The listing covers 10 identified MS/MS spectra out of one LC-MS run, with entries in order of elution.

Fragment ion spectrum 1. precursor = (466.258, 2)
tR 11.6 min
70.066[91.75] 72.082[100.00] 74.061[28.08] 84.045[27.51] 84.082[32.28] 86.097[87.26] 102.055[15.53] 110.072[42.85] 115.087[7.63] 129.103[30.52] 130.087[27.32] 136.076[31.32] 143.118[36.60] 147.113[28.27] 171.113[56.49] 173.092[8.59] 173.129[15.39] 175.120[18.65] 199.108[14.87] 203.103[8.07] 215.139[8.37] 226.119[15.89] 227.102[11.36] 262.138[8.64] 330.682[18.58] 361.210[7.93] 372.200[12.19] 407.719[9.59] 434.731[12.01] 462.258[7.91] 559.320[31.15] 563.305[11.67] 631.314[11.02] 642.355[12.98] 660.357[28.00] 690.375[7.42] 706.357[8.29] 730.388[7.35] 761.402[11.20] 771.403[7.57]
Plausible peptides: {"VATPTTVDK": "99%"}
Modified residues: none | Elemental formula: C40H70N10O15
Peak identities:
70.07,immonium P
72.08,immonium V
74.06,immonium T
84.08,immonium K-NH3
129.10,y1-H2O
130.09,y1-NH3
143.12,a2
147.11,y1
171.11,b2
173.09,AT internal
199.11,TP internal
203.10,TT internal
262.14,y2
330.68,y6++
361.21,y3
372.20,y7-H2O++
407.72,y8-H2O++
462.26,y4
563.31,y5
660.36,y6
761.40,y7

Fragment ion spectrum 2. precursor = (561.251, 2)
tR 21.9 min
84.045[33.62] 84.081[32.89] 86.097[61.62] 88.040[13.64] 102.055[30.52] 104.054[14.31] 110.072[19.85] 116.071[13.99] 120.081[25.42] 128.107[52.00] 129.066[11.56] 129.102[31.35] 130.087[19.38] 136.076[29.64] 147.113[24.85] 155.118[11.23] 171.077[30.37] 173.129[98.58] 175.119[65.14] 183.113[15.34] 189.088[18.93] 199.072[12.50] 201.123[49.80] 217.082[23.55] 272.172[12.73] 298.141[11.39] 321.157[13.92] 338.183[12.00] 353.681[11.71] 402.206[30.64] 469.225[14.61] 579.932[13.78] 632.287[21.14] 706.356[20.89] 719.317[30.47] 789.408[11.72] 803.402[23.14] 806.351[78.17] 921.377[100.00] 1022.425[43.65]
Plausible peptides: {"VTDSSYMYR": "99%"}
Modified residues: none | Elemental formula: C48H72N12O17S
Peak identities:
88.04,immonium D
104.05,immonium M
136.08,immonium Y
173.13,a2
175.12,y1
183.11,b2-H2O
189.09,TD-CO internal
199.07,TD-H2O internal
201.12,b2
217.08,TD internal
298.14,b3-H2O
321.16,y2-NH3
338.18,y2
469.23,y3
632.29,y4
719.32,y5
806.35,y6
921.38,y7
1022.43,y8

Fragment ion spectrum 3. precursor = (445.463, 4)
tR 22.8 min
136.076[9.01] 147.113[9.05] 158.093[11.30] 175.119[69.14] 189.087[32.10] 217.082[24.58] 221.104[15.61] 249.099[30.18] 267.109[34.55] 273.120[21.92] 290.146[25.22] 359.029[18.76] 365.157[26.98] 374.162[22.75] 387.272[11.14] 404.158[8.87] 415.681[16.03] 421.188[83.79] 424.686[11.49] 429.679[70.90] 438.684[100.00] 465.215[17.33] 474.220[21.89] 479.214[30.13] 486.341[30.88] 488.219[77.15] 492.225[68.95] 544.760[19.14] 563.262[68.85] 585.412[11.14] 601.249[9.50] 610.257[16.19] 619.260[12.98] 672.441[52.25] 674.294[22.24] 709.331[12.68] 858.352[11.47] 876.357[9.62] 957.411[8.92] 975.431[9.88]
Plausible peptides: {"EHASGHQEVLQAAMDR": "99%"}
Modified residues: none | Elemental formula: C72H115N25O26S
Peak identities:
158.09,y1-NH3
175.12,y1
249.10,b2-H2O
267.11,b2
273.12,y2-NH3
290.15,y2
365.16,b7-H2O++
374.16,b7++
404.16,y3-NH3
421.19,y3
429.68,b8-H2O++
438.68,b8++
479.21,b9-H2O++
488.22,b9++
492.23,y4
544.76,b10++
563.26,y5
601.25,b6-H2O
619.26,b6
674.29,y6-NH3
858.35,b8-H2O
876.36,b8
957.41,b9-H2O
975.43,b9

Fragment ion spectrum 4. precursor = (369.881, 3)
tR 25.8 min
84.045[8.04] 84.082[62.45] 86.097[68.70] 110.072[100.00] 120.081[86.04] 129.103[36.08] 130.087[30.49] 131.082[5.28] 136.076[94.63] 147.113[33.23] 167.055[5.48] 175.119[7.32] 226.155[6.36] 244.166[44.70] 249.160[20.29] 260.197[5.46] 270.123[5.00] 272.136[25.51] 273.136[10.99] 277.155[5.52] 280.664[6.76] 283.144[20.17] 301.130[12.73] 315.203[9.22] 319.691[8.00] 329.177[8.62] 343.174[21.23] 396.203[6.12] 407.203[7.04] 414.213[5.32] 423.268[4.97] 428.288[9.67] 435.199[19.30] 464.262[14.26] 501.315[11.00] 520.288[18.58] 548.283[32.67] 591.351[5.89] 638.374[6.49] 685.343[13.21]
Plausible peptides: {"TGPTLHGVIGR": "90%"}
Modified residues: none | Elemental formula: C48H82N16O14
Peak identities:
86.10,immonium L/I
110.07,immonium H
131.08,a2
175.12,y1
319.69,y6++
501.32,y5
638.37,y6

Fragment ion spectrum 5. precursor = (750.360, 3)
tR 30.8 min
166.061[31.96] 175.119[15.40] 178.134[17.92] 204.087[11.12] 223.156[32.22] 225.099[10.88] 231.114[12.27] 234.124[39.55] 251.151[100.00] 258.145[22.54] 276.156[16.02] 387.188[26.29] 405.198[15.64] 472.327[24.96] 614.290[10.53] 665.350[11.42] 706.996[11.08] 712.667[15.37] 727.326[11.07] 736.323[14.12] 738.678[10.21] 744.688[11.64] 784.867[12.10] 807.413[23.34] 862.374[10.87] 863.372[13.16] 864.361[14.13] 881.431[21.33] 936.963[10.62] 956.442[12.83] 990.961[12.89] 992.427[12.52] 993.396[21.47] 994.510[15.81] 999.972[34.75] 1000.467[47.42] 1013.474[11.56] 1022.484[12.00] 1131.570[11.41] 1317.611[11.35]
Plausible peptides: {"LHSTAGNHNDAHLTDFIEEK": "99%"}
Modified residues: none | Elemental formula: C96H145N29O34
Peak identities:
223.16,a2
225.10,HS internal
251.15,b2
258.15,y2-H2O
276.16,y2
387.19,y3-H2O
405.20,y3
665.35,y5
712.67,y19+++
744.69,precursor-NH3+++
784.87,y13++
881.43,y7
956.44,y17++
990.96,y18-H2O++
994.51,y8
999.97,y18++
1000.47,y18++ 13C
1131.57,y9

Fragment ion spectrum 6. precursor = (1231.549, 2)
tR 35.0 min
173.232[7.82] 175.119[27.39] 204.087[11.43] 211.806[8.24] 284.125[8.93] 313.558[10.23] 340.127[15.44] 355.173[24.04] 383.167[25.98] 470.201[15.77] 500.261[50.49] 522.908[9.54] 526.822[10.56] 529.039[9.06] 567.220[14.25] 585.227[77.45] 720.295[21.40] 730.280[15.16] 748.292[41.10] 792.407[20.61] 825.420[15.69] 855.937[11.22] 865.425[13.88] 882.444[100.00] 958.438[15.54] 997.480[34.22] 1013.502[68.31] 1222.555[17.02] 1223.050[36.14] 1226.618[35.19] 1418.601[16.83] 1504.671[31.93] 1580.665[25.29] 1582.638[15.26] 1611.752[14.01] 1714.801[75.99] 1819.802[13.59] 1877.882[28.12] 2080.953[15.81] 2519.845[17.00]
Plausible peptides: {"SSAHSDYPISEQYDGPLDSTHR": "90%"}
Modified residues: none | Elemental formula: C104H152N30O40
Peak identities:
175.12,y1
340.13,HSD internal
355.17,a4
383.17,b4
470.20,b5
500.26,y4
567.22,b6-H2O
585.23,b6
720.30,a7
730.28,b7-H2O
748.29,b7
825.42,y7
865.43,y8-NH3
882.44,y8
958.44,b9
997.48,y9
1222.56,precursor-H2O++
1223.05,precursor-NH3++
1504.67,y13
1580.67,b14
1714.80,y15
1877.88,y16

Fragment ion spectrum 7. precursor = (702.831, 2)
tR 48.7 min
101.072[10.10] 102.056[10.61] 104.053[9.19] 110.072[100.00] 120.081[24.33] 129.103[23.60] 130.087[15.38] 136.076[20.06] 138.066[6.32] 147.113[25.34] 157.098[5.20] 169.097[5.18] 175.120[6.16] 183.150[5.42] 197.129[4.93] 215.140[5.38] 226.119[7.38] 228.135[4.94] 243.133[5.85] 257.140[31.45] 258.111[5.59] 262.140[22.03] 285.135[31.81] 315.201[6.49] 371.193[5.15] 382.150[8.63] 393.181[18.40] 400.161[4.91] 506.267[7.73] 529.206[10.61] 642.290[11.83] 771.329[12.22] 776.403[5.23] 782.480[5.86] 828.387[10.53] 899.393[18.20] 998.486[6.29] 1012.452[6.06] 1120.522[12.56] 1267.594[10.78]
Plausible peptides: {"HFDELEQIMDK": "99%"}
Modified residues: none | Elemental formula: C61H93N15O21S
Peak identities:
101.07,immonium Q
102.06,immonium E
104.05,immonium M
110.07,immonium H
120.08,immonium F
129.10,y1-H2O
130.09,y1-NH3
147.11,y1
215.14,EL-CO internal
243.13,EL internal
257.14,a2
258.11,EQ internal
262.14,y2
285.14,b2
371.19,LEQ internal
382.15,b3-H2O
393.18,y3
400.16,b3
506.27,y4
529.21,b4
642.29,b5
771.33,b6
899.39,b7
1120.52,y9
1267.59,y10

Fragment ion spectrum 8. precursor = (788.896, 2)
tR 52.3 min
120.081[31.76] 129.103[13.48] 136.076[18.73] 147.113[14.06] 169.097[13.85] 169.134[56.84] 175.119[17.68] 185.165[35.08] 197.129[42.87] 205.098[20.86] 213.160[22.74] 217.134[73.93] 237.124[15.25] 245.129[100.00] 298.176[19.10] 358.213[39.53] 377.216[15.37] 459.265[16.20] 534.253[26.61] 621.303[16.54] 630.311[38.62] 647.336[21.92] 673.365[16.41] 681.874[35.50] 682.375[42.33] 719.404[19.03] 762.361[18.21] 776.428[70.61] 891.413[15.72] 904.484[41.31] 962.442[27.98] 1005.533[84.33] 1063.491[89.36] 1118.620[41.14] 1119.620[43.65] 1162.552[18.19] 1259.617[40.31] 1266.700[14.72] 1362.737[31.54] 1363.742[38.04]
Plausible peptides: {"FGLPVTAEDLGSDGAK": "99%"}
Modified residues: none | Elemental formula: C69H109N17O25
Peak identities:
120.08,immonium F
129.10,y1-H2O
147.11,y1
205.10,b2
298.18,PVT internal
534.25,y6
621.30,y13-H2O++
630.31,y13++
647.34,y7
762.36,y8
891.41,y9
962.44,y10
1063.49,y11
1162.55,y12
1259.62,y13
Probably co-isolated: IVPFLTQGSGVVTTR (2+), giving y1 175.12, b2 213.16, y3 377.22, y7 719.40, y8 776.43, y9 904.48, y10 1005.53, y11 1118.62, y13 1362.74

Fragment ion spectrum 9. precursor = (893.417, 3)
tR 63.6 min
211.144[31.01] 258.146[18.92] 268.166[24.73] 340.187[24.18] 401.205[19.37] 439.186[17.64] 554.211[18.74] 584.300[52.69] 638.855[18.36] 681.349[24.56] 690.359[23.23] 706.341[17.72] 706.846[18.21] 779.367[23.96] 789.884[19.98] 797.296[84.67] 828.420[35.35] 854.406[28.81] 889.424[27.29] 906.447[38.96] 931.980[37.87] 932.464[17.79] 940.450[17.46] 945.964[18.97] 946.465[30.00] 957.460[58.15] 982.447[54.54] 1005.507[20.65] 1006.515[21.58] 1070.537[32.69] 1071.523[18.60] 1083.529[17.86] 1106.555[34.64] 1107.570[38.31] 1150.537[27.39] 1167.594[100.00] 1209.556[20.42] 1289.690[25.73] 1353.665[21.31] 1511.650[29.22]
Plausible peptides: {"ATLDWKPPEDDGGEPIEFYEIEK": "90%"}
Modified residues: none | Elemental formula: C122H176N26O42
Peak identities:
258.15,y2-H2O
268.17,b3-H2O
340.19,EPI internal
401.21,b4
439.19,PPED internal
554.21,PPEDD internal
584.30,y9++
681.35,y5
779.37,PIEFYE internal
828.42,y6
957.46,y7
982.45,y17++
1070.54,y8
1167.59,y9
1353.67,y11
1511.65,b14

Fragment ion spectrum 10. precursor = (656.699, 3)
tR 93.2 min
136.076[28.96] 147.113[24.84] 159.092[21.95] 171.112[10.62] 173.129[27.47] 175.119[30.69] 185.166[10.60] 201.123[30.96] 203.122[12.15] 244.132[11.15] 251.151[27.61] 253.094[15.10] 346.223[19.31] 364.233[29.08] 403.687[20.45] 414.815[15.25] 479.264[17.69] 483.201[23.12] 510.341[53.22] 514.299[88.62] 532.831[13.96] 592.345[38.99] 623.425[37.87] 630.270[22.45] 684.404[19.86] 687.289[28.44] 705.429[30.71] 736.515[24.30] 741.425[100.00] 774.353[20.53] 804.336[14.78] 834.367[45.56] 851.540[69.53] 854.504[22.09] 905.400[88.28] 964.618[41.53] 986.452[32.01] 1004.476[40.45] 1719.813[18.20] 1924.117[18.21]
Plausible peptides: {"MVHDFGFAVLDILHLLK": "99%"}
Modified residues: none | Elemental formula: C94H146N22O22S
Peak identities:
147.11,y1
171.11,AV internal
203.12,a2
251.15,LH internal
253.09,HD internal
364.23,ILH internal
479.26,DILH internal
483.20,b4
510.34,y4
623.43,y5
630.27,b5
687.29,b6
736.52,y6
834.37,b7
851.54,y7
905.40,b8
964.62,y8
986.45,b9-H2O
1004.48,b9

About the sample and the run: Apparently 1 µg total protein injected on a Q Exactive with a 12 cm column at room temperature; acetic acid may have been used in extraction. Proteins were proteolysed with trypsin. The experiment used HCD for fragmentation.